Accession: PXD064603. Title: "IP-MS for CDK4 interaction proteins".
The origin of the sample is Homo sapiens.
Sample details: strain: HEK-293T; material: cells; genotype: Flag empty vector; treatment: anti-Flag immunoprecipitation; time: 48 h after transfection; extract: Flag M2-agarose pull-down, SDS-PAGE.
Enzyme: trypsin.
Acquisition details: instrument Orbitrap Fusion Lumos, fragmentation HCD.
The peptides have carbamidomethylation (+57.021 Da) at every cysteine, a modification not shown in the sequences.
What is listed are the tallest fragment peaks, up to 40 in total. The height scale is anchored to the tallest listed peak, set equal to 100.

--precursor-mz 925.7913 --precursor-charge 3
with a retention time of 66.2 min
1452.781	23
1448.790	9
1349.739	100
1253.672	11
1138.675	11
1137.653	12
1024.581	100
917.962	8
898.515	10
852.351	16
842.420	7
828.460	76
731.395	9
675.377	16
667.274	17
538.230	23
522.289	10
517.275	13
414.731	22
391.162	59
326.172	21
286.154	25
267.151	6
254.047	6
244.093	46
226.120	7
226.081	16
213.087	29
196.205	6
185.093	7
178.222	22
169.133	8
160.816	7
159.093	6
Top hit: [+27.9949]-SQFFEQGSSDSVVPDLPVPTISAPSR (weak, 40%)
Observed mass: 2774.352 Da
Identified fragments: y13 = 1349.74; y10 = 1024.58; y8 = 828.46; b3 = 391.16; b2 = 244.09; int. PD = 213.09; b4 = 538.23; y8^2+ = 414.73; int. PDL = 326.17; b5 = 667.27; b2-H2O = 226.08; y13^2+ = 675.38; b7 = 852.35; y5 = 517.28; y11 = 1137.65; int. PDLPV = 522.29; y14 = 1448.79; y7 = 731.40; int. PS = 185.09